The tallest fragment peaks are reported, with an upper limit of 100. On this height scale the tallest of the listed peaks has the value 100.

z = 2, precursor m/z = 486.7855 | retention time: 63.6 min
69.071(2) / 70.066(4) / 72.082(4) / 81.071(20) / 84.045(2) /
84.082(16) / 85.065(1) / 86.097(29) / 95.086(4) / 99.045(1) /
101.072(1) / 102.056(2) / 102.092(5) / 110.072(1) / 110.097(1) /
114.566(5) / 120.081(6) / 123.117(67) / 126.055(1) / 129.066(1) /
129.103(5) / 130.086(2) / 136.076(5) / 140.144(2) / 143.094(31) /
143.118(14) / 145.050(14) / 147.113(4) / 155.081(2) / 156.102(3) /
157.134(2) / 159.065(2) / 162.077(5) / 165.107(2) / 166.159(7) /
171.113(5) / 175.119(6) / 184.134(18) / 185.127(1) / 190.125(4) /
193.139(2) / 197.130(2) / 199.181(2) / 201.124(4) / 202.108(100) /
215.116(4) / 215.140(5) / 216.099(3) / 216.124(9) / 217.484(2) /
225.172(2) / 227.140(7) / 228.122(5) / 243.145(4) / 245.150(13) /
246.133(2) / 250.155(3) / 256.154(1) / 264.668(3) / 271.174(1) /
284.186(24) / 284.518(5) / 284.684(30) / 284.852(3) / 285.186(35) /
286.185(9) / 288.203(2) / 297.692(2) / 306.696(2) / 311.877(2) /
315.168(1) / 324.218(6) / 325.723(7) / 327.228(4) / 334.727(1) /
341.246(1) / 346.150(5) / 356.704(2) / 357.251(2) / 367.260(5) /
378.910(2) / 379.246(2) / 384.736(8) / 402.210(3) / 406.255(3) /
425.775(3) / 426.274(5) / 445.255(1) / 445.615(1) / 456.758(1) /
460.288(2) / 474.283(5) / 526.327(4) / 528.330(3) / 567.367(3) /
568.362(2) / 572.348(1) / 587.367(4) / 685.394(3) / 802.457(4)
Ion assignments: y1 +R at 175.119 | y2 +I at 288.203 | y3 +W at 474.283 | y4 +L at 587.367 | y6 +SQ at 802.457 | b2 +GL at 171.113 | y2-NH3 at 271.174 | a2 at 143.118 | imm(Q-NH3) at 84.045 | imm(L/I) at 86.097 | imm(Q) at 101.072
Best hit: GLSQLWIR
Match probability: 0.90
PTMs: none
Formula: C45H73N13O11
Theoretical neutral mass: 971.5553 Da
Bond coverage: 5 of 7
From protein: Prolyl endopeptidase (Esi_0152_0011, D8LFV2)
Neutral mass: 971.556 Da
Order not shown by the fragments: G1-L2, S3-Q4

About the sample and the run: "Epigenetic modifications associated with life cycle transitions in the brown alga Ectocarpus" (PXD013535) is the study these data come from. Biological source: Ectocarpus siliculosus. Proteins were digested with trypsin. Instrument: Q Exactive HF-X; fragmentation: HCD.